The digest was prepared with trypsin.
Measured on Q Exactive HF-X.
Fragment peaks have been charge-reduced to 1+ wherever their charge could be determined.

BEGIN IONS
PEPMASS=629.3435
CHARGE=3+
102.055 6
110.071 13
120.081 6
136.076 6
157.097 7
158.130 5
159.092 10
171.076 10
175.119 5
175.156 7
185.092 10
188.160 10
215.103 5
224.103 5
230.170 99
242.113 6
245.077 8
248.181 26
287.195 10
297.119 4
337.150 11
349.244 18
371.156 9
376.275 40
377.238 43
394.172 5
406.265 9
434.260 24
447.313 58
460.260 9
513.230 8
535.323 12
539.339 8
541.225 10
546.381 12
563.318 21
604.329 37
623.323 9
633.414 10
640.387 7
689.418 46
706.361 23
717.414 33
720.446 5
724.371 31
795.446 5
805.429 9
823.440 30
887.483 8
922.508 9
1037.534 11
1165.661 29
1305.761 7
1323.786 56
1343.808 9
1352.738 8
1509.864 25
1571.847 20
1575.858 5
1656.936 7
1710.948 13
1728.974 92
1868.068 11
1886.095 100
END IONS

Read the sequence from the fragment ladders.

Precursor m/z 629.3435, charge 3+, neutral mass 1885.009 Da.

In the y series, reading runs from the C-terminus and begins at water plus a proton (19.018):
y1 376.275: +357.257 = K(+229.16)
y2 447.313: +71.038 = A
y3 546.381: +99.068 = V
y4 633.414: +87.033 = S
y5 720.446: +87.032 = S
From the end of the y ladder to the whole peptide (MH+): 1165.57 = a gap, not read here

b series, N-terminal end first, starting from the mass of a proton (1.007):
b2 460.260: +459.253 = a gap that fits E + T, or M + V, after taking off the terminal +229.16 (order open)
b3 623.323: +163.063 = Y
b4 724.371: +101.048 = T
b5 823.440: +99.069 = V
b6 922.508: +99.068 = V
b7 1037.534: +115.026 = D

Across the two ladders, b 1037.534 to the complement of y 720.446: 129.04 = E

Putting the steps together: [459.253 Da]YTVVDESSVAK[TMT6plex]. This is not a full sequence.

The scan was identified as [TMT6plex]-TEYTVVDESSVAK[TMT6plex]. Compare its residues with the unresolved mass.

[TMT6plex]-TE accounts for the 459.253 gap (calc. 459.253).
Whole peptide: calculated 1885.009 Da, measured 1885.009.

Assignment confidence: 99%
Peak identities: y1 at 376.275, y2 at 447.313, y3 at 546.381, y4 at 633.414, y5 at 720.446, b2 at 460.260, b3 at 623.323, b4 at 724.371, b5 at 823.440, b6 at 922.508, b7 at 1037.534, b4-H2O at 706.361, b5-H2O at 805.429, a5 at 795.446, immonium E at 102.055, immonium Y at 136.076, cleaved tag at 230.170